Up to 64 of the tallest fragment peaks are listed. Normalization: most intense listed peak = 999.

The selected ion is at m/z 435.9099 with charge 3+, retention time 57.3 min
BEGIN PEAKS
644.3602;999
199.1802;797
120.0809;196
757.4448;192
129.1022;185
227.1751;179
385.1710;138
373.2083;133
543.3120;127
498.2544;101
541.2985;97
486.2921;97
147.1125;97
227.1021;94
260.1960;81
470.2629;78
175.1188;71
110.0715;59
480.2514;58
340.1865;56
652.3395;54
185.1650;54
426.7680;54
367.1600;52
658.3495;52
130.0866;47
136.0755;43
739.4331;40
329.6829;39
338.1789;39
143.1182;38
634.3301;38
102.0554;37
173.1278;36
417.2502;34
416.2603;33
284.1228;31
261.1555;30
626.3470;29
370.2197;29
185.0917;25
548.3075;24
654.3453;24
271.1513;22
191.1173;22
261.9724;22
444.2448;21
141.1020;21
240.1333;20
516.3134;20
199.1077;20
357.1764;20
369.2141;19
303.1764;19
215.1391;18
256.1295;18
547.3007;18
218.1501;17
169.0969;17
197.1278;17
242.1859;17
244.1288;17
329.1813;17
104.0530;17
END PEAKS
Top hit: TVHINSIPAPEK
Confidence in the match: 90%
Close rivals: none found
Precursor mass error: -0.7 ppm | Intensity explained: 17% | Backbone bonds with an ion: 6 of 11 | From protein: Synaptopodin-2 (Synpo2, Q91YE8) | Protein positions: 232-243 | Organism: Mus musculus | Observed mass: 1304.708 Da | Stretches of unproven order: T1-H3, I4-S6, P10-E11
Fragment annotation:
immonium E	102.0554
immonium H	110.0715
y1-H2O+	129.1022
y1-NH3+	130.0866
y1+	147.1125
a2+	173.1278
y5++	271.1513
b3+	338.1789
y3+	373.2083
y4+	444.2448
y5+	541.2985
b5-H2O+	547.3007
b6-H2O+	634.3301
b6+	652.3395

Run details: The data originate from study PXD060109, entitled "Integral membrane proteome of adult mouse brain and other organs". Derived from Mus musculus. Recorded for this sample: genotype: wild type; material: bladder; extract: integral membrane fraction (carbonate-extracted); time: adult. Protein cleavage by trypsin.